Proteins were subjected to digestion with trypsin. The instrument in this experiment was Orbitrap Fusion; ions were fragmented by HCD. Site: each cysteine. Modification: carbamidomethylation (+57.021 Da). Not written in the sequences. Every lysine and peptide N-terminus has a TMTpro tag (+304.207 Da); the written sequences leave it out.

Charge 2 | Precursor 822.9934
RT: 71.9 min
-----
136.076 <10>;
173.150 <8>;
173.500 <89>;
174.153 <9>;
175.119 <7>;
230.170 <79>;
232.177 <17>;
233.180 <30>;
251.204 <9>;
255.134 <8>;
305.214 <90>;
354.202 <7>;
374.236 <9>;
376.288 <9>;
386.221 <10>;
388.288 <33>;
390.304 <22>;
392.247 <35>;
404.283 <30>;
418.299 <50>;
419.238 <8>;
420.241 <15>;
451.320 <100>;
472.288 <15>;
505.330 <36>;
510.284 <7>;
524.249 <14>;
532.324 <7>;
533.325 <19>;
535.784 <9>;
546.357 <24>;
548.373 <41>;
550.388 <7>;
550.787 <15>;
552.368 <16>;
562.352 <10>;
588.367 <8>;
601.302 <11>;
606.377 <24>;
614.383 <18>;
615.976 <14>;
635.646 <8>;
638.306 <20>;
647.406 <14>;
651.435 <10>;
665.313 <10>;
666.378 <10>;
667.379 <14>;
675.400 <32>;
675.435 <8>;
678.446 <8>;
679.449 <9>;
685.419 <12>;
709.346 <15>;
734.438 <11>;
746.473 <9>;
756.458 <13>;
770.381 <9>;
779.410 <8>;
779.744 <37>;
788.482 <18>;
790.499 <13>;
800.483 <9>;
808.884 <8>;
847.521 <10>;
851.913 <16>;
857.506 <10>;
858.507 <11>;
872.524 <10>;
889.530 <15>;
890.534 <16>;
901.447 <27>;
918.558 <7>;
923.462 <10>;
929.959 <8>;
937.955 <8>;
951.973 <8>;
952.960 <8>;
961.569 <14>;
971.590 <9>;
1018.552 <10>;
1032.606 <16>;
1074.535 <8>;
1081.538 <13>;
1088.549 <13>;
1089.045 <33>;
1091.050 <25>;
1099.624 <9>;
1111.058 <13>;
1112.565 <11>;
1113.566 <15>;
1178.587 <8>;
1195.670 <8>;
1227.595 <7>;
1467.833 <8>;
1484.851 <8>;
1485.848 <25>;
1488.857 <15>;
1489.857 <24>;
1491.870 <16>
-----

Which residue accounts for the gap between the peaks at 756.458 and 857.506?
The peaks are 101.048 apart, matching threonine (T) with residue mass 101.048.

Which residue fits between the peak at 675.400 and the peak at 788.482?
The difference is 113.082, which corresponds to leucine or isoleucine (L/I), residue mass 113.084.

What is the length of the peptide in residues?
Residue count: 9.

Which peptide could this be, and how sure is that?
LQELTAAYK
Confidence: confident, 99%

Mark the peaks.
451.320 -> y1+; 614.383 -> y2+; 685.419 -> y3+; 756.458 -> y4+; 857.506 -> y5+; 1099.624 -> y7+; 418.299 -> b1+; 546.357 -> b2+; 675.400 -> b3+; 788.482 -> b4+; 889.530 -> b5+; 390.304 -> a1+; 647.406 -> a3+; 136.076 -> imm Y; 305.214 -> tag ion; 858.507 -> y5+ M+1; 890.534 -> b5+ M+1

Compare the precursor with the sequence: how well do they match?
The calculated m/z equals 822.9945; accordingly, the error equals -1.3 ppm.

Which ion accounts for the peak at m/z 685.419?
Assignment for m/z 685.419: y3+, i.e. the last 3 residues (AYK), charge 1+.

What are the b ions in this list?
b1, b2, b3, b4 and b5.